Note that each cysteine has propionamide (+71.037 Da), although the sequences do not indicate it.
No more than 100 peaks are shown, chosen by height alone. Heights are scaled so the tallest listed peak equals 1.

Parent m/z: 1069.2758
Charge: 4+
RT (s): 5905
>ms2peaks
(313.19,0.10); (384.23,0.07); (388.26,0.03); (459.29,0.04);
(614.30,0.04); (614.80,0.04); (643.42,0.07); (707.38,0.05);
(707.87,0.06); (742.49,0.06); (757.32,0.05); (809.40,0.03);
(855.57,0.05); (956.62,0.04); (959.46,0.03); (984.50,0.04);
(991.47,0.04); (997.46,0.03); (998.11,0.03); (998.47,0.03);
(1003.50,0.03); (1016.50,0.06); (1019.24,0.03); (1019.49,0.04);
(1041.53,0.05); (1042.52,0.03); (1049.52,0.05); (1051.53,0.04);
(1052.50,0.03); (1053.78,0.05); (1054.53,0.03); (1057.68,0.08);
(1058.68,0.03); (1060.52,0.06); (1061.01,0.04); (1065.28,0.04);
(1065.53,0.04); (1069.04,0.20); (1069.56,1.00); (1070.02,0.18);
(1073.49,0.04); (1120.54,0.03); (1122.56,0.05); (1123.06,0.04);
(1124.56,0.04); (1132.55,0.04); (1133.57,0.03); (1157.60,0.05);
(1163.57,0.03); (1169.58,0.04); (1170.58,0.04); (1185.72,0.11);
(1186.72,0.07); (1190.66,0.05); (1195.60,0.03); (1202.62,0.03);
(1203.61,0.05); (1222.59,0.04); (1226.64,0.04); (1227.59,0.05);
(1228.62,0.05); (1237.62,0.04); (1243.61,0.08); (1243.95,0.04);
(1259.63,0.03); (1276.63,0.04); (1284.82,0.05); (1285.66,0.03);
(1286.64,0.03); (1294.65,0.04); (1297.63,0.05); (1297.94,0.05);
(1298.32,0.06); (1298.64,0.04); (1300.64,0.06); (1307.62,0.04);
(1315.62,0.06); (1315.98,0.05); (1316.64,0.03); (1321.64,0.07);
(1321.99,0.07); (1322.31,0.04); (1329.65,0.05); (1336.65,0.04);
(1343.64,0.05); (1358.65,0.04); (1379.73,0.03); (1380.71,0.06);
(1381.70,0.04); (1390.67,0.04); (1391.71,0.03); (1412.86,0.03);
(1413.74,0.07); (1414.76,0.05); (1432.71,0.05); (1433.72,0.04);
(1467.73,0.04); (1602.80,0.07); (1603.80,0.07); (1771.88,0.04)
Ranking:
1. AIQAYGM[+15.9949]KPHDIFEANDLFENGNMTQVQTTLVALAGLAK + a potassium ion in place of a proton (+37.956 Da) (site open) (0.35)
Measured neutral mass: 4273.074 Da
Interpreted peaks:
388.26	y4+
459.29	y5+
643.42	y7+
742.49	y8+
855.57	y9+
956.62	y10+
1057.68	y11+
1185.72	y12+
1284.82	y13+
1412.86	y14+
1122.56	y21++
1132.55	y31+++
1297.63	y35+++
313.19	b3+
384.23	b4+
614.80	b11++
809.40	b14++
997.46	b26+++
1227.59	y23-H2O++
959.46	b9-NH3+
1058.68	y11+ M+1
1123.06	y21++ M+1
1186.72	y12+ M+1

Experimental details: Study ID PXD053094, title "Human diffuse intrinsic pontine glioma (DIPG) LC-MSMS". The sample was obtained from Homo sapiens. Recorded for this sample: material: anti-Flag immunoprecipitate from whole-cell lysate; extract: Flag affinity pull-down, SDS-PAGE gel bands. Enzymatic digestion was performed using trypsin. Spectra from Q Exactive HF, fragmentation method HCD.